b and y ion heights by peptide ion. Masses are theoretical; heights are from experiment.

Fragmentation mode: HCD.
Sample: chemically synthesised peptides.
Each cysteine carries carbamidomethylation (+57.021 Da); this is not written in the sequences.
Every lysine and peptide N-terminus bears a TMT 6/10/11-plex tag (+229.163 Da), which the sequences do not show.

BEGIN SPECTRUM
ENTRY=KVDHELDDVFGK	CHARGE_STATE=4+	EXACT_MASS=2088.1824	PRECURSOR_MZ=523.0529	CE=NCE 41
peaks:
mz[401.265]=100 b3^2
mz[433.297]=90 y2
mz[705.885]=56 b8^2
mz[580.366]=55 y3
mz[469.795]=51 b4^2
mz[534.316]=47 b5^2
mz[648.372]=21 b7^2
mz[470.926]=18 b8^3
mz[432.583]=16 b7^3
mz[356.547]=15 b5^3
mz[376.276]=15 y1
mz[313.532]=10 b4^3
mz[801.523]=10 b3
mz[590.858]=7 b6^2
mz[394.241]=4 b6^3
mz[290.686]=3 y3^2
mz[587.428]=3 b1
mz[679.434]=3 y4
mz[294.218]=2 b1^2
mz[343.752]=2 b2^2
mz[794.461]=2 y5
mz[909.488]=2 y6
mz[686.497]=1 b2
mz[755.419]=1 b9^2
END SPECTRUM

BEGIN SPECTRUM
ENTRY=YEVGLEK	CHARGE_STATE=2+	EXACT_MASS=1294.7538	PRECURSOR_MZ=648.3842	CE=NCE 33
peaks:
mz[522.276]=100 b2
mz[675.424]=89 y4
mz[774.492]=60 y5
mz[376.276]=59 y1
mz[393.234]=58 b1
mz[621.345]=55 b3
mz[903.535]=44 y6
mz[505.318]=31 y2
mz[920.493]=29 b6
mz[678.366]=28 b4
mz[791.450]=27 b5
mz[618.402]=16 y3
END SPECTRUM

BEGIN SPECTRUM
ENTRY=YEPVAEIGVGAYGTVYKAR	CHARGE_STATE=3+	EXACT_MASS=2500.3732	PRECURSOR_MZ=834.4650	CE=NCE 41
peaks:
mz[522.276]=100 b2
mz[918.477]=55 b6
mz[718.397]=47 b4
mz[393.234]=44 b1
mz[789.434]=44 b5
mz[175.119]=25 y1
mz[619.329]=17 b3
mz[1023.615]=16 y7
mz[1314.737]=11 y10
mz[1315.710]=11 b11
mz[1088.583]=10 b8
mz[593.843]=9 y8^2
mz[766.477]=7 y4
mz[246.156]=6 y2
mz[1031.561]=6 b7
mz[1186.678]=6 y8
mz[1187.651]=5 b9
mz[1470.827]=5 y12
mz[512.311]=4 y7^2
mz[603.414]=4 y3
mz[657.872]=4 y10^2
mz[792.459]=3 y13^2
END SPECTRUM

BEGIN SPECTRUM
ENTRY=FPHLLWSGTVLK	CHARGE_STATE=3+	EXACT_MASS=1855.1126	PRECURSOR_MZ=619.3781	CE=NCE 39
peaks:
mz[306.179]=100 b3^2
mz[362.721]=64 b4^2
mz[611.350]=44 b3
mz[489.360]=39 y2
mz[376.276]=36 y1
mz[419.263]=22 b5^2
mz[377.239]=21 b1
mz[833.529]=21 y6
mz[746.497]=17 y5
mz[474.291]=12 b2
mz[588.428]=12 y3
mz[724.434]=11 b4
mz[1019.609]=9 y7
mz[555.819]=7 b7^2
mz[689.476]=7 y4
mz[837.518]=7 b5
mz[512.302]=3 b6^2
mz[584.329]=3 b8^2
mz[1132.693]=2 y8
END SPECTRUM

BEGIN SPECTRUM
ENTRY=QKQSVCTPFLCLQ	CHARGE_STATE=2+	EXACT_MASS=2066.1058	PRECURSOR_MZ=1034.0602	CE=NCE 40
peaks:
mz[645.866]=100 b7^2
mz[595.342]=95 b6^2
mz[767.926]=35 b9^2
mz[930.577]=30 b4
mz[147.076]=25 y1
mz[843.545]=25 b3
mz[1189.676]=25 b6
mz[1029.646]=24 b5
mz[1290.724]=19 b7
mz[260.160]=16 y2
mz[715.487]=16 b2
mz[694.392]=10 b8^2
mz[824.468]=7 b10^2
mz[420.191]=4 y3
mz[1534.845]=2 b9
END SPECTRUM

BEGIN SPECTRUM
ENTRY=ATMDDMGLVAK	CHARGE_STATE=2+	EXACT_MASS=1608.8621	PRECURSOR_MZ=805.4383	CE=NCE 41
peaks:
mz[376.276]=100 y1
mz[763.349]=85 b5
mz[447.313]=67 y2
mz[951.411]=55 b7
mz[301.207]=49 b1
mz[402.255]=39 b2
mz[648.322]=38 b4
mz[1064.495]=22 b8
mz[546.381]=20 y3
mz[894.390]=19 b6
mz[847.527]=12 y6
mz[533.295]=11 b3
mz[716.487]=11 y5
mz[962.554]=8 y7
mz[659.465]=7 y4
mz[1163.564]=6 b9
END SPECTRUM

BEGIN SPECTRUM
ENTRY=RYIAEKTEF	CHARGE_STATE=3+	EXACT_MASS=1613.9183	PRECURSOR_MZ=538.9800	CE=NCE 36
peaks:
mz[166.086]=100 y1
mz[431.753]=89 b5^2
mz[862.498]=86 b5
mz[753.434]=83 y4
mz[953.514]=69 y6
mz[193.639]=54 b1^2
mz[882.477]=51 y5
mz[610.382]=49 b6^2
mz[725.427]=46 b8^2
mz[386.271]=40 b1
mz[367.232]=29 b4^2
mz[733.456]=29 b4
mz[1229.661]=29 y8
mz[331.713]=23 b3^2
mz[549.335]=23 b2
mz[660.906]=23 b7^2
mz[662.419]=23 b3
mz[275.171]=20 b2^2
mz[1066.598]=20 y7
mz[396.177]=6 y3
END SPECTRUM

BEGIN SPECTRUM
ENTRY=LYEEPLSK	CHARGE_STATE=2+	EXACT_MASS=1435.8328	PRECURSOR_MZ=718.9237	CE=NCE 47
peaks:
mz[343.254]=100 b1
mz[376.276]=65 y1
mz[635.360]=56 b3
mz[506.318]=52 b2
mz[463.308]=45 y2
mz[673.445]=44 y4
mz[764.403]=24 b4
mz[576.392]=10 y3
mz[802.487]=6 y5
mz[861.456]=6 b5
mz[1094.593]=5 y7
END SPECTRUM

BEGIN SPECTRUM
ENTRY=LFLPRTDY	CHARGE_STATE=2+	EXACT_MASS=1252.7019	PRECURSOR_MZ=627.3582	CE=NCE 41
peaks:
mz[490.323]=100 b2
mz[603.407]=84 b3
mz[343.254]=46 b1
mz[536.821]=29 b7^2
mz[651.310]=22 y5
mz[911.462]=20 y7
mz[428.784]=17 b5^2
mz[182.081]=12 y1
mz[764.394]=8 y6
mz[297.108]=6 y2
mz[479.308]=4 b6^2
mz[700.460]=3 b4
mz[554.257]=2 y4
mz[398.156]=1 y3
END SPECTRUM

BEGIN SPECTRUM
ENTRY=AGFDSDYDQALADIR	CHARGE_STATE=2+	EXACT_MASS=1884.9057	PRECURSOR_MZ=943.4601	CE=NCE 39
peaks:
mz[288.203]=100 y2
mz[175.119]=28 y1
mz[620.324]=23 b4
mz[822.383]=21 b6
mz[301.207]=17 b1
mz[786.447]=17 y7
mz[1100.473]=15 b8
mz[1064.537]=8 y9
mz[358.229]=7 b2
mz[1266.596]=7 y11
mz[505.297]=5 b3
mz[1299.569]=5 b10
mz[985.446]=4 b7
mz[1228.532]=4 b9
mz[1598.717]=4 b13
mz[707.356]=3 b5
mz[403.230]=2 y3
mz[474.267]=2 y4
mz[587.351]=2 y5
mz[658.388]=2 y6
mz[901.474]=1 y8
mz[1179.564]=1 y10
mz[1381.623]=1 y12
mz[1412.653]=1 b11
mz[1585.713]=1 y14
END SPECTRUM

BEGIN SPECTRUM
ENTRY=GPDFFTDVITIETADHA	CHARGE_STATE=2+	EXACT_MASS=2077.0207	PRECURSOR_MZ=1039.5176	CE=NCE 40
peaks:
mz[1009.483]=100 b7
mz[499.271]=62 b3
mz[227.114]=55 y2
mz[1108.551]=33 b8
mz[646.340]=32 b4
mz[793.408]=21 b5
mz[342.141]=13 y3
mz[287.192]=11 b1
mz[1221.635]=9 b9
mz[413.178]=8 y4
mz[514.226]=7 y5
mz[894.456]=7 b6
mz[1322.683]=5 b10
mz[643.268]=3 y6
END SPECTRUM